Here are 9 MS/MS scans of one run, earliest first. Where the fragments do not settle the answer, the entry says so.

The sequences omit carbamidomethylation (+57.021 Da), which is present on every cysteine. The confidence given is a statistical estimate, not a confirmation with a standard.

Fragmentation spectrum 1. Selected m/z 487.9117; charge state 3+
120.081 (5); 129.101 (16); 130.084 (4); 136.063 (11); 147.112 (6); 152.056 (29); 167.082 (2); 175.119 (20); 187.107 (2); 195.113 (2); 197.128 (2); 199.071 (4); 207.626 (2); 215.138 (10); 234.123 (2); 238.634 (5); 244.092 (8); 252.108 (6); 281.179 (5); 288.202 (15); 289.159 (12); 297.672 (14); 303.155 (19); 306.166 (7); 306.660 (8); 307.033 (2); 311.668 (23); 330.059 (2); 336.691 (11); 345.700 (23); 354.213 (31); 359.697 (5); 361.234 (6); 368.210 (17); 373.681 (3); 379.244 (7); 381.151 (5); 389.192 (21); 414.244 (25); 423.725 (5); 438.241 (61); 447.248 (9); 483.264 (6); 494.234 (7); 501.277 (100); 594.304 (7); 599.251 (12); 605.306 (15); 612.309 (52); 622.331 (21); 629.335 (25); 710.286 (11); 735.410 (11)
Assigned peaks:
175.12	y1 +R
288.20	y2 +L
599.25	y5 +SGS[Phospho]
379.24	b3 +KLH
622.33	b5 +NE
311.67	b5(2+)
735.41	b6 +L
368.21	b6(2+)
414.24	y4-H3PO4
207.63	y4-H3PO4(2+)
501.28	y5-H3PO4
629.34	y6-H3PO4
710.29	y6-NH3
361.23	b3-H2O
238.63	b4-NH3(2+)
605.31	b5-NH3
303.16	b5-NH3(2+)
359.70	b6-NH3(2+)
423.73	b7-NH3(2+)
244.09	NE internal
252.11	HN internal
381.15	HNE internal
494.23	LHNE internal
Leading candidate: KLHNELQSGS[Phospho]LR
Confidence: 98%

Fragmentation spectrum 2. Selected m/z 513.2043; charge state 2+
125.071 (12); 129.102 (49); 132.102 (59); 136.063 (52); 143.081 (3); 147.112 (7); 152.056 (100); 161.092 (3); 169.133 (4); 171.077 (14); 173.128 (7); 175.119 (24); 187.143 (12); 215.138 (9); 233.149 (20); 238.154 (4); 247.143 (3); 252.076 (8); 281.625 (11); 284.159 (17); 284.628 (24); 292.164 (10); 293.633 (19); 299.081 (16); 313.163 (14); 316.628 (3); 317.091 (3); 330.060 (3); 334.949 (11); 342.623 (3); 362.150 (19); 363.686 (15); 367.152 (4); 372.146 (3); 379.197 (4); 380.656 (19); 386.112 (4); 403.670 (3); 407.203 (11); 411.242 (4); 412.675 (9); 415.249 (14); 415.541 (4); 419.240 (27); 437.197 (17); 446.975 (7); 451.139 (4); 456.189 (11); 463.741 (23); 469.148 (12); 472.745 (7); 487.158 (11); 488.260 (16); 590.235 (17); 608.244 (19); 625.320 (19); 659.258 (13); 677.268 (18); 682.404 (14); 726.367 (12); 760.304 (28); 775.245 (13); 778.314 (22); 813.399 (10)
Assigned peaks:
132.10	y1 +I
233.15	y2 +T
292.16	b2 +KY
379.20	b3 +S
215.14	y2-H2O
608.24	b5-H3PO4
775.25	b6-H2O
Leading candidate: KYSS[Phospho]CSTI
Confidence: 75%
Runners-up: KYS[Phospho]SCSTI, probability 5%
Same sequence; the site is what is uncertain.

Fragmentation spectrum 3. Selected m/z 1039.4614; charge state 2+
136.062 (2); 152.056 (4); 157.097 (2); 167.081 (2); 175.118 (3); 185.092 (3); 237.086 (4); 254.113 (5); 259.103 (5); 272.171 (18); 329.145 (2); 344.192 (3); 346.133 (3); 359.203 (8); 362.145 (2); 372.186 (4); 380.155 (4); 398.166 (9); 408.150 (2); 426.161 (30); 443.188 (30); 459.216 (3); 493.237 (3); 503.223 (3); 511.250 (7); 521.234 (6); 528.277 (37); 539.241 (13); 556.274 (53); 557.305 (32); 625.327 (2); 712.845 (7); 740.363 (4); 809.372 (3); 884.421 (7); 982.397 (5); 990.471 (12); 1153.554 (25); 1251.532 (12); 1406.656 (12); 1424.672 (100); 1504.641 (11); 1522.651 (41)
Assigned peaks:
175.12	y1 +R
272.17	y2 +P
359.20	y3 +S
557.31	y5 +PT
982.40	y10
1251.53	y13 +PTA
1522.65	y16 +PSS
185.09	b2 +PS
329.15	b4 +SG
443.19	b5 +N
556.27	b6 +I
740.36	b8 +PS
884.42	y10-H3PO4
1153.55	y13-H3PO4
1424.67	y16-H3PO4
1504.64	y16-H2O
712.85	y16-H3PO4(2+)
167.08	b2-H2O
254.11	b3-H2O
426.16	b5-NH3
539.24	b6-NH3
809.37	b9-H2O
157.10	a2
528.28	a6
990.47	p-H3PO4(2+)
259.10	SGN internal
346.13	SSGN internal
372.19	SGNI internal
Leading candidate: PSSGNIPSSPTASGGGS[Phospho]PTSPR
Confidence: 85%
Runners-up: PSSGNIPSSPTAS[Phospho]GGGSPTSPR, probability 10%
Same sequence; the site is what is uncertain.

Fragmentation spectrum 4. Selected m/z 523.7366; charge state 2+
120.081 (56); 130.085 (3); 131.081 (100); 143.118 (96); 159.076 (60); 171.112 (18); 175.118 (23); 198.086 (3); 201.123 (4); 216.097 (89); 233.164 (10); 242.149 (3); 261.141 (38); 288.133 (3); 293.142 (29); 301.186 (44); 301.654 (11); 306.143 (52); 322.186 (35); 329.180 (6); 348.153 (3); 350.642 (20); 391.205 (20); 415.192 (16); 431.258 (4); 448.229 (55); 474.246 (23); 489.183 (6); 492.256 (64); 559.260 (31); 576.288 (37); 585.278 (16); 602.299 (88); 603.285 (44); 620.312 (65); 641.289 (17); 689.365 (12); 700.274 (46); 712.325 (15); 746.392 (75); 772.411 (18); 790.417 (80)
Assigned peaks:
175.12	y1 +R
322.19	y2 +F
489.18	y3 +S[Phospho]
159.08	b2 +SA
216.10	b3 +G
329.18	b4 +I
391.21	y3-H3PO4
492.26	y4-H3PO4
620.31	y5-H3PO4
700.27	y5-H2O
350.64	y5-H2O(2+)
790.42	y7-H3PO4
198.09	b3-H2O
131.08	a2
301.19	a4
143.12	GI-CO internal
171.11	GI internal
242.15	IQ internal
120.08	imm(F)
Leading candidate: SAGIQTS[Phospho]FR
Confidence: 99%

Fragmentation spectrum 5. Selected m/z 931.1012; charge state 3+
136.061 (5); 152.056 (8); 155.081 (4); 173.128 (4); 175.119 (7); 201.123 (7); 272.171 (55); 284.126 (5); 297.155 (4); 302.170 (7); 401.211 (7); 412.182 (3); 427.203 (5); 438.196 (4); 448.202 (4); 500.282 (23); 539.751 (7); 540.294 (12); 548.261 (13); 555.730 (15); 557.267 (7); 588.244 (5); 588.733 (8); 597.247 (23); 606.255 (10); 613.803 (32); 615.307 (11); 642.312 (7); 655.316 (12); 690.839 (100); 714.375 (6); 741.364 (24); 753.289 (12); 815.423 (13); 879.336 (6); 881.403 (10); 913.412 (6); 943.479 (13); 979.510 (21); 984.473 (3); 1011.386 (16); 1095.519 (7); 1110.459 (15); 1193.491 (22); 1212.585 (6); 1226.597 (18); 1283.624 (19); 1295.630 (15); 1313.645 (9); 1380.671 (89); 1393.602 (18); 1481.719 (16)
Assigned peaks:
175.12	y1 +R
272.17	y2 +P
401.21	y3 +E
500.28	y4 +V
615.31	y5 +D
714.38	y6 +V
815.42	y7 +T
943.48	y8 +Q
1226.60	y11 +PGE
613.80	y11(2+)
1283.62	y12 +G
642.31	y12(2+)
1380.67	y13 +P
690.84	y13(2+)
1481.72	y14 +T
741.36	y14(2+)
753.29	b6
1011.39	b9 +GSN
1110.46	b10 +V
555.73	b10(2+)
606.26	b11(2+) +T
427.20	b4-H3PO4
655.32	b6-H3PO4
879.34	b8-H2O
913.41	b9-H3PO4
1193.49	b11-H2O
557.27	b11-H3PO4(2+)
597.25	b11-H2O(2+)
1212.59	b12-H3PO4
1313.65	b13-H3PO4
1393.60	b13-H2O
155.08	PG internal
173.13	VT-CO internal
201.12	VT internal
284.13	PGE internal
302.17	TVT internal
412.18	PGEQ internal
438.20	PGPGE internal
Leading candidate: RSNS[Phospho]IDGSNVTVTPGPGEQTVDVEPR
Confidence: 55%
Runners-up: RS[Phospho]NSIDGSNVTVTPGPGEQTVDVEPR, probability 45%
Same sequence; the site is what is uncertain.

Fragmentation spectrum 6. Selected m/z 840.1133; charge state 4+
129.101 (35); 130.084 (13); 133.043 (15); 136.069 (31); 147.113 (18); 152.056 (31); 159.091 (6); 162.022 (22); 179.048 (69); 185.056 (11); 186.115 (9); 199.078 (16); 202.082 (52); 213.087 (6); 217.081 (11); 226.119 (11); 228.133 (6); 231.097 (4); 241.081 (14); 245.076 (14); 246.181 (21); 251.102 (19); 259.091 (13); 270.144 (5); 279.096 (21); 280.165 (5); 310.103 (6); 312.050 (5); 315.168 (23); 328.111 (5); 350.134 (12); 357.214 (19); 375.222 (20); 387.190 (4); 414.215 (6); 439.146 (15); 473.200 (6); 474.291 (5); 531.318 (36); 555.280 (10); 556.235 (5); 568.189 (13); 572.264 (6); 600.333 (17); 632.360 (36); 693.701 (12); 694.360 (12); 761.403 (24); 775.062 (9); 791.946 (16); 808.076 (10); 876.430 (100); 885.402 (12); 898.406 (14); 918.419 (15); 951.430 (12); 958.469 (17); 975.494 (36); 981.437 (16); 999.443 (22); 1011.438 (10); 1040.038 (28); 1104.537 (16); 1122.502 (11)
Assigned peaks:
147.11	y1 +K
246.18	y2 +V
375.22	y3 +E
474.29	y4 +V
531.32	y5 +G
632.36	y6 +T
761.40	y7 +E
876.43	y8 +D
975.49	y9 +V
1104.54	y10 +E
202.08	b2 +SN
315.17	b3 +I
572.26	b5 +QE
129.10	y1-H2O
130.08	y1-NH3
357.21	y3-H2O
958.47	y9-NH3
1122.50	y20-H2O(2+)
185.06	b2-NH3
213.09	ET-H2O internal
217.08	ES internal
228.13	NI internal
231.10	ET internal
241.08	EE-H2O internal
245.08	DE internal
259.09	EE internal
473.20	QENT internal
555.28	PTVQE internal
Leading candidate: SNIQENTQT[Phospho]PTVQEESEEEEVDETGVEVK
Confidence: 35%
Runners-up: SNIQENTQTPTVQEES[Phospho]EEEEVDETGVEVK, probability 25%; SNIQENTQTPT[Phospho]VQEESEEEEVDETGVEVK, probability 25%; SNIQENT[Phospho]QTPTVQEESEEEEVDETGVEVK, probability 5%
Same sequence; the site is what is uncertain.

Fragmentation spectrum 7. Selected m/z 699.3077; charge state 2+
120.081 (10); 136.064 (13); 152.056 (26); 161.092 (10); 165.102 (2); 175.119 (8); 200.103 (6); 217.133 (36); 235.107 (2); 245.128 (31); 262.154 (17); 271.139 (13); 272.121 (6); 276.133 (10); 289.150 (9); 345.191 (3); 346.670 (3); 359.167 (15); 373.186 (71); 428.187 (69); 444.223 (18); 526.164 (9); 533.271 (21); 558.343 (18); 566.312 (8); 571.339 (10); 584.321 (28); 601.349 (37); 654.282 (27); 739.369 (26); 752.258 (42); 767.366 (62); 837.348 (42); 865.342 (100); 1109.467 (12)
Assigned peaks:
161.09	y2 +AA
289.15	y3 +Q
533.27	y5 +PF
359.17	b3 +RSD
526.16	b4 +S[Phospho]
752.26	b6 +PE
865.34	b7 +I
1109.47	b9 +PF
271.14	y3-H2O
272.12	y3-NH3
428.19	b4-H3PO4
654.28	b6-H3PO4
767.37	b7-H3PO4
837.35	a7
200.10	QA internal
217.13	PF-CO internal
245.13	PF internal
276.13	FQ internal
373.19	PFQ internal
444.22	PFQA internal
120.08	imm(F)
Leading candidate: RSDS[Phospho]PEIPFQAA
Confidence: 98%

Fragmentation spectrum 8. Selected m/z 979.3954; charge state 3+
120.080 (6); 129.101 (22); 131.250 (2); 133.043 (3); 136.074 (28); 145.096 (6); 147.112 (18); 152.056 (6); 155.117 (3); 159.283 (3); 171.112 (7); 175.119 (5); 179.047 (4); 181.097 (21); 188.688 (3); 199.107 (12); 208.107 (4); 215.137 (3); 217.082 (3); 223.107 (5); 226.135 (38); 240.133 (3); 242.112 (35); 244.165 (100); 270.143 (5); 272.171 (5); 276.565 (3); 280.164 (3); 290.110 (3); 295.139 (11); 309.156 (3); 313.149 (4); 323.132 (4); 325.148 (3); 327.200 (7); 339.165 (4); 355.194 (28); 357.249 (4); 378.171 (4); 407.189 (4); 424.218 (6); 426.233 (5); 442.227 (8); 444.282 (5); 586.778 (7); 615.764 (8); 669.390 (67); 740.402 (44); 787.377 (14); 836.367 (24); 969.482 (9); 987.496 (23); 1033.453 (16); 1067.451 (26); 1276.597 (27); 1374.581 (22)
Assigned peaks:
147.11	y1 +K
244.17	y2 +P
357.25	y3 +L
444.28	y4 +S
669.39	y6 +PQ
1067.45	y9 +GCT[Phospho]
615.76	y10(2+) +Y
1374.58	y12 +GS
836.37	y15(2+) +PTV
129.10	y1-H2O
969.48	y9-H3PO4
1276.60	y12-H3PO4
787.38	y15-H3PO4(2+)
242.11	b3-H3PO4
355.19	b4-H3PO4
442.23	b5-H3PO4
145.10	a2
171.11	TP-CO internal
181.10	TP-H2O internal
199.11	TP internal
217.08	SE internal
295.14	PQS-H2O internal
313.15	PQS internal
407.19	VGSY internal
426.23	PQSL internal
133.04	imm(C(cam))
136.07	imm(Y)
Leading candidate: TAS[Phospho]ISSS[Phospho]PSEGTPTVGSYGCT[Phospho]PQSLPK
Confidence: 35%
Runners-up: T[Phospho]ASISSS[Phospho]PSEGTPTVGSYGCT[Phospho]PQSLPK, probability 25%; TAS[Phospho]ISS[Phospho]SPSEGTPTVGSYGCT[Phospho]PQSLPK, probability 5%; TAS[Phospho]ISSSPS[Phospho]EGTPTVGSYGCT[Phospho]PQSLPK, probability 5%
Same sequence; the site is what is uncertain.

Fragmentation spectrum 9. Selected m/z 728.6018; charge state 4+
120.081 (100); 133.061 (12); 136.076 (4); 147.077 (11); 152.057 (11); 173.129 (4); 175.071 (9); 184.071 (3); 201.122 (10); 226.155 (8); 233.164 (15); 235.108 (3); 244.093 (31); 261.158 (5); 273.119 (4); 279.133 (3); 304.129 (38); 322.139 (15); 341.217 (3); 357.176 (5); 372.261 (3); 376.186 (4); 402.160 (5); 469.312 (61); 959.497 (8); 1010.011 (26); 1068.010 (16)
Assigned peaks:
372.26	y3 +PKK
469.31	y4 +P
1068.01	y20(2+)
175.07	b2 +SS
322.14	b3 +F
304.13	b3-H2O
147.08	a2
173.13	VT-CO internal
201.12	VT internal
226.16	PK internal
233.16	FL-CO internal
235.11	SF internal
244.09	DQ internal
261.16	FL internal
357.18	LDQ internal
376.19	FLD internal
120.08	imm(F)
Leading candidate: SSFLDQVTGFLGEHGQLDGLSSS[Phospho]PPKK
Confidence: 35%
Runners-up: SSFLDQVTGFLGEHGQLDGLS[Phospho]SSPPKK, probability 15%; SSFLDQVTGFLGEHGQLDGLSS[Phospho]SPPKK, probability 10%
Same sequence; the site is what is uncertain.

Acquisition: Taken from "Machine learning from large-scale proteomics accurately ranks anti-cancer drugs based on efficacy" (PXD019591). Sample species: Homo sapiens. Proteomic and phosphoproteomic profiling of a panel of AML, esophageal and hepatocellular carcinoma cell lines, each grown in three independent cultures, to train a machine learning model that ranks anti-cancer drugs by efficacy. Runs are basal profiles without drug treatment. Recorded for this sample: material: cancer cell line. Protease for the digest: trypsin. The measurements were made on Q Exactive Plus.